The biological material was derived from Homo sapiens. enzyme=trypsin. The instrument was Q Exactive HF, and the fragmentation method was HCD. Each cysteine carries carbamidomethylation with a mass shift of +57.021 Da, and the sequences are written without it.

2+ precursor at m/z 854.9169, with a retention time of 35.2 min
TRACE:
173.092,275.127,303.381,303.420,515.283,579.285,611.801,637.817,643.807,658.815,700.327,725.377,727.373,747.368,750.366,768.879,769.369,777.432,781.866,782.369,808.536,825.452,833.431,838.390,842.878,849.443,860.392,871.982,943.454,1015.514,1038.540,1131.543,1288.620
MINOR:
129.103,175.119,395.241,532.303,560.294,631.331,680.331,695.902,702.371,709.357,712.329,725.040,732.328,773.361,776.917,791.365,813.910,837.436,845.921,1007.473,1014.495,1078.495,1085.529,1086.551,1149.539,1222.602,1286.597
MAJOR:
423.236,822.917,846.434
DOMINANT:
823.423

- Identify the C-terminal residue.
  Lysine, written K.

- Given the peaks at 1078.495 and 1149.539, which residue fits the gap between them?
  The gap equals 71.044 and corresponds to alanine (A), which has a residue mass of 71.037.

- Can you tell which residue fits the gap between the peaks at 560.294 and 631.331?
  The residue mass of alanine (A) is 71.037, which matches the gap of 71.037.

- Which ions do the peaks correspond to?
  579.285 -> y(5); 773.361 -> y(7) +GH; 860.392 -> y(8) +S; 1007.473 -> y(9) +F; 1078.495 -> y(10) +A; 1149.539 -> y(11) +A; 1286.597 -> y(12) +H; 643.807 -> y(12)++; 712.329 -> y(13)++ +H; 768.879 -> y(14)++ +L; 173.092 -> b(2) +TA; 423.236 -> b(4) +LH; 560.294 -> b(5) +H; 631.331 -> b(6) +A; 702.371 -> b(7) +A; 849.443 -> b(8) +F; 658.815 -> b(13)++; 732.328 -> b(14)++ +M[Oxidation]; 781.866 -> b(15)++ +V; 129.103 -> y(1)-H2O; 515.283 -> y(5)-CH4SO; 1131.543 -> y(11)-H2O; 1222.602 -> y(12)-CH4SO; 611.801 -> y(12)-CH4SO++; 680.331 -> y(13)-CH4SO++; 395.241 -> a(4); 532.303 -> a(5); 822.917 -> precursor-CH4SO++; 845.921 -> precursor-H2O++; 782.369 -> b(15)++ M+1; 823.423 -> precursor-CH4SO++ M+1

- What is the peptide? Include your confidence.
  * TALHHAAFSGHGEM[Oxidation]VK [high, 99%]

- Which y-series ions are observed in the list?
  y5, y7, y8, y9, y10, y11, y12, y13 and y14.